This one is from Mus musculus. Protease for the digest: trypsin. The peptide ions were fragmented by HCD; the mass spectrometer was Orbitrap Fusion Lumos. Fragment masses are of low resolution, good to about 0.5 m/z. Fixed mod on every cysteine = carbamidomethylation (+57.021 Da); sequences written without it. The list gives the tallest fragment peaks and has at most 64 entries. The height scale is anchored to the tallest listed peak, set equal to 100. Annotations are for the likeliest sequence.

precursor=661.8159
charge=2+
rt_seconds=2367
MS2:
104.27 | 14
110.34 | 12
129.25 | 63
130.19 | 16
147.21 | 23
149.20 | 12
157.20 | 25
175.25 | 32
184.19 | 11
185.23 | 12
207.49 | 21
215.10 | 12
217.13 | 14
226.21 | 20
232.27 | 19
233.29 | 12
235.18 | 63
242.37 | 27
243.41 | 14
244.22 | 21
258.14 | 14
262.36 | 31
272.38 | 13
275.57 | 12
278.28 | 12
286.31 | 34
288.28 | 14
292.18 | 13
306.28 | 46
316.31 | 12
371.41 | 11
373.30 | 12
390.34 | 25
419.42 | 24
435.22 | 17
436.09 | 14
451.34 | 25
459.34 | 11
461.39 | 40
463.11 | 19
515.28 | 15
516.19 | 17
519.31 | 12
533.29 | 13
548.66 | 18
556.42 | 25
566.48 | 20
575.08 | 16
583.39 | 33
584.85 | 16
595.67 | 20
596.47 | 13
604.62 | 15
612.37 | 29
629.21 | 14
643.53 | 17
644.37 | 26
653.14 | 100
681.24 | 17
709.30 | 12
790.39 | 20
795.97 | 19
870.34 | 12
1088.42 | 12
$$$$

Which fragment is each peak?
| m/z | ion |
|---|---|
| 147.21 | y1 +K |
| 262.36 | y2 +D |
| 390.34 | y3 +Q |
| 461.39 | y4 +A |
| 790.39 | y7 +ESL |
| 235.18 | b2 +M(ox)S |
| 306.28 | b3 +A |
| 419.42 | b4 +L |
| 533.29 | b5 +N |
| 129.25 | y1-H2O |
| 244.22 | y2-H2O |
| 373.30 | y3-NH3 |
| 556.42 | y5-H2O |
| 217.13 | b2-H2O |
| 288.28 | b3-H2O |
| 515.28 | b5-H2O |
| 644.37 | b6-H2O |
| 278.28 | a3 |
| 653.14 | parent-H2O++ |

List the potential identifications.
1. M(ox)SALNESLAQDK, very high, 99%

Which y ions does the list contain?
y1, y2, y3, y4 and y7.

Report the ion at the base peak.
The m/z 653.14 peak is parent-H2O++, meaning the whole peptide after loss of water.

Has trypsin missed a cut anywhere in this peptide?
No missed cleavages.